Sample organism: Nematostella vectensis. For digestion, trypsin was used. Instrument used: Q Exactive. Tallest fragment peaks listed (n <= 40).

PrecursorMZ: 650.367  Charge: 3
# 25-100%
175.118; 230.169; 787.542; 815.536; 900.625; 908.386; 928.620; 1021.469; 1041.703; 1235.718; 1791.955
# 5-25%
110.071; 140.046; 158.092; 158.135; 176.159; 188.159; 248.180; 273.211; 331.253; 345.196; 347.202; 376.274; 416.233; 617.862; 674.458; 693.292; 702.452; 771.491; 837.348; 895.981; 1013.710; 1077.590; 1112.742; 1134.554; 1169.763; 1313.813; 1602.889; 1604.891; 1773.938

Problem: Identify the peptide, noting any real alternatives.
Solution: (tmt)-DK(tmt)LIIAGSGC(cam)EATR [confident]

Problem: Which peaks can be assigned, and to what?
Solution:
  230.169 tag ion
  928.620 b4+
  815.536 b3+
  908.386 y9+
  175.118 y1+
  1041.703 b5+
  787.542 a3+
  900.625 a4+
  1021.469 y10+
  837.348 y8+
  702.452 b2+
  345.196 b1+
  1112.742 b6+
  1604.891 y13+
  347.202 y3+
  1134.554 y11+
  1313.813 b9+
  674.458 a2+
  1013.710 a5+
  158.092 y1-NH3+
  1169.763 b7+
  1602.889 b11+
  693.292 y6+

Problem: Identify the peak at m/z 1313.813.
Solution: m/z 1313.813 represents b9+, namely the first 9 residues (DKLIIAGSG), charge 1+.

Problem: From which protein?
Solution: 4-hydroxy-2-oxoglutarate aldolase, mitochondrial (NEMVEDRAFT_v1g82674, A7RIM3), residues 71 to 84.

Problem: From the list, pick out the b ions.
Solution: b1, b2, b3, b4, b5, b6, b7, b9 and b11.

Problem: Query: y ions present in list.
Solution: y1, y3, y6, y8, y9, y10, y11 and y13.